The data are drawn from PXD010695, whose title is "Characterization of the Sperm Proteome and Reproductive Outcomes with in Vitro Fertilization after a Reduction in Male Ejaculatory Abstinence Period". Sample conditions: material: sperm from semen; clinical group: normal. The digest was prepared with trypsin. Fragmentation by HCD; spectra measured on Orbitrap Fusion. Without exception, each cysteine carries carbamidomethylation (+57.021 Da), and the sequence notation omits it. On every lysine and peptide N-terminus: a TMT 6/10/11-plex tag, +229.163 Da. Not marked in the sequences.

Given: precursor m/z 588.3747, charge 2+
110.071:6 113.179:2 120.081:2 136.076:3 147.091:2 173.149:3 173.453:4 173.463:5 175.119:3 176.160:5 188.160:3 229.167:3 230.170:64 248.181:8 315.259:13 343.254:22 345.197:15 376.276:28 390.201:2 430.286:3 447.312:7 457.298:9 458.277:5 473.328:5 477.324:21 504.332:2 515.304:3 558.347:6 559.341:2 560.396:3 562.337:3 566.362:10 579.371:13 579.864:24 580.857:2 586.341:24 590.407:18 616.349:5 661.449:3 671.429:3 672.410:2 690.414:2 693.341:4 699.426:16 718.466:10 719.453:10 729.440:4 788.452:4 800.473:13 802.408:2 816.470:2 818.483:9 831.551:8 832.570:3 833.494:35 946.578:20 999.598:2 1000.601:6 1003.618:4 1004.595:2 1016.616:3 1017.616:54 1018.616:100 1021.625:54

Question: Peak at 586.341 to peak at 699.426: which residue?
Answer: Subtraction gives 113.085, which matches the residue mass of leucine or isoleucine (L/I) (113.084).

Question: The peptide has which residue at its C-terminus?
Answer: Lysine (K)

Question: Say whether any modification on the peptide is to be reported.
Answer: Modifications to report: none.

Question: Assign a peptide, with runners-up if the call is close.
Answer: DLGAITK
Confidence: near certain, 98%

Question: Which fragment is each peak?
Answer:
mz,ion
230.17,whole tag
376.28,y1
579.86,prec-NH3 2+
586.34,b4
477.32,y2
590.41,y3
699.43,b5
345.20,b1
800.47,b6
579.37,prec-H2O 2+
718.47,y5
831.55,y6
558.35,a4
458.28,b2
430.29,a2
671.43,a5
515.30,b3
661.45,y4

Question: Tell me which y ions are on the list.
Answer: y1, y2, y3, y4, y5 and y6.

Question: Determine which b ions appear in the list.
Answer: b1, b2, b3, b4, b5 and b6.

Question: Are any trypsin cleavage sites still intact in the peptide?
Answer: Missed cleavages: none.